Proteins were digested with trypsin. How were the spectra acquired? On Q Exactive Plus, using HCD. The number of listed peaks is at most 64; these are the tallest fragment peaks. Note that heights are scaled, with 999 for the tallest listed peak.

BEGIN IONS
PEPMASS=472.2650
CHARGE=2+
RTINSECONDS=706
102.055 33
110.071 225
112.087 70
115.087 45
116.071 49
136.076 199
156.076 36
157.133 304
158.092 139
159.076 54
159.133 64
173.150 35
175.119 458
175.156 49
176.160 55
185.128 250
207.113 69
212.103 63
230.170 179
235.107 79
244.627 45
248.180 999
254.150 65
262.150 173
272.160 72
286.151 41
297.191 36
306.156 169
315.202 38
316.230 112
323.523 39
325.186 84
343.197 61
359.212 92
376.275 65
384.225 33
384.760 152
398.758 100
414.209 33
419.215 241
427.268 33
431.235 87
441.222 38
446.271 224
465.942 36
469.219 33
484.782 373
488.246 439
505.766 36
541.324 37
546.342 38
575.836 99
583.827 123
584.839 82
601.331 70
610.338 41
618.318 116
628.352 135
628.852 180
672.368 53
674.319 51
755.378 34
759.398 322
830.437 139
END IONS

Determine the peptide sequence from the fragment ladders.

Precursor m/z 472.2650 at 2+ works out to 942.515 Da neutral mass.

y series, C-terminal end first, starting from the mass of water plus a proton (19.018):
y1 175.119: +156.101 = R
y2 262.150: +87.031 = S
y4 488.246: +226.096 = a mass that would fit E + P
y5 601.331: +113.085 = L/I
y6 672.368: +71.037 = A
y7 759.398: +87.030 = S
y8 830.437: +71.039 = A
End of the y ladder to MH+: 113.09 = L/I

Here is the b series, read from the N-terminus and starting from a proton (1.007):
b2 185.128: +184.121 = a mass that would fit A + L/I
b3 272.160: +87.032 = S
b4 343.197: +71.037 = A

What the steps support is LASAL<gap 226.096>SR; they leave the rest open. Any L could be I.

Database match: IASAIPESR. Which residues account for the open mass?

PE weighs 226.095, for the gap of 226.096.
Total: 942.513 Da calculated, 942.515 Da from the precursor.

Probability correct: 99%
Identified fragments:
175.119  y1
488.246  y4
759.398  y7
157.133  a2
185.128  b2
262.150  y2
830.437  y8
158.092  y1-NH3
325.186  b4-H2O
272.160  b3
112.087  imm R-NH3
601.331  y5
254.150  b3-H2O
343.197  b4
672.368  y6
244.627  y4^2
315.202  a4
102.055  imm E